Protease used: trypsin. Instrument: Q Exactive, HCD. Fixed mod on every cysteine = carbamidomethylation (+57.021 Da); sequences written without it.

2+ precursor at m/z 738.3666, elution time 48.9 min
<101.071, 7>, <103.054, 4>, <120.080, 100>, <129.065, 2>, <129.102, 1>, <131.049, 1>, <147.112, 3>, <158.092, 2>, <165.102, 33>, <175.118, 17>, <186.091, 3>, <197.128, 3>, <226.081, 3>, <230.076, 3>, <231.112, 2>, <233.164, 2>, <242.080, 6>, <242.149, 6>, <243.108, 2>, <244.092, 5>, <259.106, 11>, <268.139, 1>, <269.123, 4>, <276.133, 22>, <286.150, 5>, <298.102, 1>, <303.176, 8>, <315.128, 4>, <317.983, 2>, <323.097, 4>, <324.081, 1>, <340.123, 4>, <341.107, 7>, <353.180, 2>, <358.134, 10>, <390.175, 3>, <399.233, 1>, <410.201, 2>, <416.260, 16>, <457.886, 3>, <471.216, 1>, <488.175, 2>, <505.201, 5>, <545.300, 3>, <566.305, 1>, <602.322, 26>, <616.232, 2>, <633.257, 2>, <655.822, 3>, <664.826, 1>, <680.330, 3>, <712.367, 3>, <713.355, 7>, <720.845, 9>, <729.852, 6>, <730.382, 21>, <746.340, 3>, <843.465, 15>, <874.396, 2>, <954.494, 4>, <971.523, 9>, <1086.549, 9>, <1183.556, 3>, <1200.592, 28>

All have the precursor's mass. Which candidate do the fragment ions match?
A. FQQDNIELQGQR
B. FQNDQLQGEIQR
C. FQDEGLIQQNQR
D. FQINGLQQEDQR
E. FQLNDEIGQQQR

B

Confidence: 0.99
Explained peaks:
175.118 → y1 +R
303.176 → y2 +Q
416.260 → y3 +I
545.300 → y4 +E
602.322 → y5 +G
730.382 → y6 +Q
843.465 → y7 +L
971.523 → y8 +Q
1086.549 → y9 +D
1200.592 → y10 +N
664.826 → y11++ +Q
276.133 → b2 +FQ
390.175 → b3 +N
505.201 → b4 +D
633.257 → b5 +Q
746.340 → b6 +L
874.396 → b7 +Q
158.092 → y1-NH3
286.150 → y2-NH3
399.233 → y3-NH3
712.367 → y6-H2O
713.355 → y6-NH3
954.494 → y8-NH3
1183.556 → y10-NH3
655.822 → y11-H2O++
259.106 → b2-NH3
488.175 → b4-NH3
616.232 → b5-NH3
729.852 → parent-NH3++
230.076 → int. ND
242.149 → int. QL
243.108 → int. QN
244.092 → int. DQ
315.128 → int. QGE
358.134 → int. QND
471.216 → int. NDQL
101.071 → imm. Q
120.080 → imm. F